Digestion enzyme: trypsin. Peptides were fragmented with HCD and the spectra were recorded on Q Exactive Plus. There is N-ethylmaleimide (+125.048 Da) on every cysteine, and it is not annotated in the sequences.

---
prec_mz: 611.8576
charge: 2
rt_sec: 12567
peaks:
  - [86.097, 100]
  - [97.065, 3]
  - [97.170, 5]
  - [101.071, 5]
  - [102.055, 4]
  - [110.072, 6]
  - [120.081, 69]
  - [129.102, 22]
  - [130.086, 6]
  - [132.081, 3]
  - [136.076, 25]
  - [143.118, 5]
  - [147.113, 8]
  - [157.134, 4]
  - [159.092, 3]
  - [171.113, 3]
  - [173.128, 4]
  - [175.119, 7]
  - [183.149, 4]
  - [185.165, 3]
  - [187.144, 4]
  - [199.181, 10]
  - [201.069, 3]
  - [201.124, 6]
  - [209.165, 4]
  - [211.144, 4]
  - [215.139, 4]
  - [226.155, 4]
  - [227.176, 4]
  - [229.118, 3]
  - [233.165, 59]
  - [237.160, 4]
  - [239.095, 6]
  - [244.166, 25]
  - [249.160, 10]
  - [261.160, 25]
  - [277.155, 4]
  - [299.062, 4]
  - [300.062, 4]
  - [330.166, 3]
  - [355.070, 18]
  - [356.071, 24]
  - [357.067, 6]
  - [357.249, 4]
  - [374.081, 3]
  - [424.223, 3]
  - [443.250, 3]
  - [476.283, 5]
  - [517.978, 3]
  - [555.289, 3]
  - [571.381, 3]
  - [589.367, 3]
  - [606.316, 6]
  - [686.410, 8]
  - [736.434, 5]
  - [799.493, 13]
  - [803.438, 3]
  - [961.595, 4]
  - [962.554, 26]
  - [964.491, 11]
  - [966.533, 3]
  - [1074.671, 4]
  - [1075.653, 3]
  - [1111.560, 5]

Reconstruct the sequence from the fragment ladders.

Precursor neutral mass is 1221.701 Da (m/z 611.8576, charge state 2+).

Reading from the C-terminal end, the y series starts at water plus a proton (19.018):
y1 147.113: +128.095 = K
y2 244.166: +97.053 = P
y3 357.249: +113.083 = L/I
y5 571.381: +214.132 = possibly L/I + T
y6 686.410: +115.029 = D
y7 799.493: +113.083 = L/I
y8 962.554: +163.061 = Y
Step from the last y ion to MH+: 260.15 = possibly F + L/I

The b ions, taken from the N-terminus, build up from a proton (1.007):
b2 261.160: +260.153 = possibly F + L/I
b3 424.223: +163.063 = Y

So far the sequence reads [260.153]YLD[214.132]LPK, with masses in place of the unread parts. L is written for L/I.

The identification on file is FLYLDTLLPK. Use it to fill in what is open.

260.153 = FL (calculated 260.152)
214.132 = TL (calculated 214.132)
Its calculated mass is 1221.701 Da, and the precursor gives 1221.701.

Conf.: secure
Peak annotations:
86.097  imm L/I
120.081  imm F
129.102  y1-H2O
130.086  y1-NH3
136.076  imm Y
147.113  y1
183.149  int LP-CO
187.144  int TL-CO
199.181  int LL-CO
201.124  int LD-CO
211.144  int LP
215.139  int TL
226.155  y2-H2O
227.176  int LL
229.118  int LD
233.165  a2
244.166  y2
249.160  int LY-CO
261.160  b2
277.155  int LY
330.166  int LDT
357.249  y3
424.223  b3
443.250  int LDTL
571.381  y5
686.410  y6
799.493  y7
962.554  y8